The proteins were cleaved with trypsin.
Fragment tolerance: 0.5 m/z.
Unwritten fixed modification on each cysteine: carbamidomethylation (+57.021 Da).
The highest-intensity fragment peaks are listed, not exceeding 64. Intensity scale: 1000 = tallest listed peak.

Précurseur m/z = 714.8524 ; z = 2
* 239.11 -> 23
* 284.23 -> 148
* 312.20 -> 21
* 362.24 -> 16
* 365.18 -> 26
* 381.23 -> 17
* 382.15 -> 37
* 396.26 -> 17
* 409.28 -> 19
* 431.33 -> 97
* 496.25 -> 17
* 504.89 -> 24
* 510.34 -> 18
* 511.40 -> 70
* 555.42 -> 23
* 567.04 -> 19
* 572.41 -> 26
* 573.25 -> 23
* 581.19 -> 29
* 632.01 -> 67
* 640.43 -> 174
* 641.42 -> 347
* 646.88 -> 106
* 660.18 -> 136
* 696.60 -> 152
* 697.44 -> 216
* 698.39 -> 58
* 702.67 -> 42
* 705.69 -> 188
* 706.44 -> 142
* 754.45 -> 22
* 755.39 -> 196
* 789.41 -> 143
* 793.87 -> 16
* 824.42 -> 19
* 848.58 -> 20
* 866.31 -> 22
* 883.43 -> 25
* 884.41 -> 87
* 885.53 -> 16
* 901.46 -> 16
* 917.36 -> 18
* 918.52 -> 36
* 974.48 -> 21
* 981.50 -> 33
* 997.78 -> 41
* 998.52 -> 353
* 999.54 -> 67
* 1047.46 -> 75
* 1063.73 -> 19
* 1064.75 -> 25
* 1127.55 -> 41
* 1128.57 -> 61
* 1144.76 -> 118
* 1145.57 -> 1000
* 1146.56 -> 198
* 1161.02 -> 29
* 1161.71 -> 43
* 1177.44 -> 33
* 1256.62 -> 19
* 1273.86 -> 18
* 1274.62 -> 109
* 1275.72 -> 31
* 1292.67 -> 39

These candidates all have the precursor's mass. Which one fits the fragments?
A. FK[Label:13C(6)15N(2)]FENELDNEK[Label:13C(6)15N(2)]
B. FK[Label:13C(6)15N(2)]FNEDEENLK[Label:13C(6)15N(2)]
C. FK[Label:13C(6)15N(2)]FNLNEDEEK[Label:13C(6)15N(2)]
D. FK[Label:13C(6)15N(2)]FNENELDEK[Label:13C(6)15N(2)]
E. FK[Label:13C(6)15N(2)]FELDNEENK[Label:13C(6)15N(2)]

Result: B, FK[Label:13C(6)15N(2)]FNEDEENLK[Label:13C(6)15N(2)].

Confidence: 0.99
Identified fragments: b2 284.23, y3-NH3 365.18, y3 382.15, b3 431.33, y4 511.40, y5 640.43, y10++ 641.42, parent-H2O++ 705.69, y6 755.39, b6 789.41, y7 884.41, y7 13C 885.53, b7-NH3 901.46, b7 918.52, y8-NH3 981.50, y8 998.52, y8 13C 999.54, b8 1047.46, y9-H2O 1127.55, y9-NH3 1128.57, y9 1145.57, y9 13C 1146.56, b10-H2O 1256.62, b10 1274.62, b10 13C 1275.72